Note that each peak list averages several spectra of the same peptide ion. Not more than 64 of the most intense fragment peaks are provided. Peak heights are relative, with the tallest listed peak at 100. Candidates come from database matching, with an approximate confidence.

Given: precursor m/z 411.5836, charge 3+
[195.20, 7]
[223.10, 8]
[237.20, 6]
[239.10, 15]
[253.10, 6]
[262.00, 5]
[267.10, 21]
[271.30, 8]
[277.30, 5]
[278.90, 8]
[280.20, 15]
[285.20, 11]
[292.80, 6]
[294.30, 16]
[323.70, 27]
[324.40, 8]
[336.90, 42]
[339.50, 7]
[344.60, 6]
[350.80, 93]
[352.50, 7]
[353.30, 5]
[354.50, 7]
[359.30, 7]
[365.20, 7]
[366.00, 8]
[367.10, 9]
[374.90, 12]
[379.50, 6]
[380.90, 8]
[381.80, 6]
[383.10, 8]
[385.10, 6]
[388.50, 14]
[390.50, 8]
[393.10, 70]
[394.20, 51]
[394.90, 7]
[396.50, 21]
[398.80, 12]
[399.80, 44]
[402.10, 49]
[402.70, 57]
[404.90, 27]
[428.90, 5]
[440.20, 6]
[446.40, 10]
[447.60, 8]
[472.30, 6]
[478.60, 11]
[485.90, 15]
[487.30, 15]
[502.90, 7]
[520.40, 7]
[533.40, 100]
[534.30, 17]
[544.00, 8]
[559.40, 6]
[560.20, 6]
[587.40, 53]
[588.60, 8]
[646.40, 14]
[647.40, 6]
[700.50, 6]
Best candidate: VRPSFISSVIK, probability 99%
Modifications: none; Explained intensity: 38%; Cleavages seen: 7 of 10; Taxon: Schizosaccharomyces pombe; Order taken from the database: V1-S4
Peak identities:
- y3, 359.30
- y4, 446.40
- y5, 533.40
- y5(2+), 267.10
- y6, 646.40
- y6(2+), 323.70
- b4, 440.20
- b5, 587.40
- b5(2+), 294.30
- b6, 700.50
- b6(2+), 350.80
- b9(2+), 487.30
- b10(2+), 544.00
- b5-18(2+), 285.20
- y5 13C, 534.30
- b5 13C, 588.60
- y6 13C, 647.40

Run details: The sample was obtained from Schizosaccharomyces pombe. The technique used to fragment the peptides was CID. The fragment scans are low resolution (about ±0.5 m/z).